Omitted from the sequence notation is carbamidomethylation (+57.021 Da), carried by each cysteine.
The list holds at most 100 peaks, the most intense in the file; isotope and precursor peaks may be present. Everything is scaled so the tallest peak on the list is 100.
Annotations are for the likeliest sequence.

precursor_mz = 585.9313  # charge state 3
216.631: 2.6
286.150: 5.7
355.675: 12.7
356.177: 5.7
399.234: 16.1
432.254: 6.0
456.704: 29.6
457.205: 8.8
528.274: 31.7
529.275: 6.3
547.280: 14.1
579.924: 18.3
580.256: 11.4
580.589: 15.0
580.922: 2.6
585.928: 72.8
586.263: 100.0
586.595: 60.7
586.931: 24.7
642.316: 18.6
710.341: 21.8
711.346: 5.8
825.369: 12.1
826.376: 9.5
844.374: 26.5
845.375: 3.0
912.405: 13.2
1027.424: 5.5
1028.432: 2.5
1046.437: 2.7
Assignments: 432.254 y3, 216.631 y3^2+, 547.280 y4, 710.341 y5, 355.675 y5^2+, 825.369 y6, 912.405 y7, 456.704 y7^2+, 1027.424 y8, 286.150 b2, 399.234 b3, 528.274 b4, 642.316 b5, 844.374 b7, 1046.437 b9, 579.924 precursor-H2O^3+, 585.928 precursor^3+, 356.177 y5^2+ isotope, 457.205 y7^2+ isotope, 529.275 b4 isotope, 580.256 precursor-H2O^3+ isotope, 580.589 precursor-H2O^3+ 2nd isotope, 580.922 precursor-H2O^3+ 3rd isotope, 586.263 precursor^3+ isotope, 586.595 precursor^3+ 2nd isotope, 586.931 precursor^3+ 3rd isotope, 711.346 y5 isotope, 826.376 y6 isotope, 845.375 b7 isotope, 1028.432 y8 isotope
Call: REIENSDSDYDREK
Estimated probability: 99%
Not ruled out: none
Mods: none | Chemical formula: C70H110N22O31 | Monoisotopic mass: 1754.7707 Da | Matched intensity: 100% | Backbone bonds with an ion: 10 of 13 | Observed mass: 1754.772 Da | Residues the ladder does not order: R1-E2, R12-K14

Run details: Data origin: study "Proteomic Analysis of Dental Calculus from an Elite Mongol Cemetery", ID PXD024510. Protease for the digest: trypsin. Measurements were performed with Q Exactive as the instrument.